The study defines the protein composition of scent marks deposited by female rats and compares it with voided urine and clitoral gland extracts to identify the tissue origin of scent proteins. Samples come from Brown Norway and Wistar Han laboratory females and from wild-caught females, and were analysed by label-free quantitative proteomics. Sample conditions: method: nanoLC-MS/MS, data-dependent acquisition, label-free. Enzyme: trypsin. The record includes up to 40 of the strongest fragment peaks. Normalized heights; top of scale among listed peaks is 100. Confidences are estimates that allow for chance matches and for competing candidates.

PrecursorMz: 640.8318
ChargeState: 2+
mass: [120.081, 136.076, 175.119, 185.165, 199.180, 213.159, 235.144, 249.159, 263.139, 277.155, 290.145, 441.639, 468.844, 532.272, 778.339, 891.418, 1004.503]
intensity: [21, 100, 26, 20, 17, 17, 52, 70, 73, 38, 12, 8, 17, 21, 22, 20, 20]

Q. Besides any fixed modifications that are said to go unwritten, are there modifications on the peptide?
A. Affirmative: deamidation on Q8.

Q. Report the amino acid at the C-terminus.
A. Arginine, symbol R.

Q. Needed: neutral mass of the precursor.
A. That works out to 1279.649 Da: (m/z − 1.00728) × 2.

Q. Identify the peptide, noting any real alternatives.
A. YLLLMDLQ(deam)DR (98%)

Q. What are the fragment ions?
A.
* 136.076 = Imm-Y
* 175.119 = y1
* 249.159 = a2
* 277.155 = b2
* 290.145 = y2
* 532.272 = y4
* 778.339 = y6
* 891.418 = y7
* 1004.503 = y8

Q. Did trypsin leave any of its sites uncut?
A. None were missed.

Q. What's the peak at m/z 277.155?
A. It is b2 at m/z 277.155: the first 2 residues (YL), charge 1+.

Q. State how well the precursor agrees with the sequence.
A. The deviation from the calculated m/z of 640.8314 is +0.6 ppm.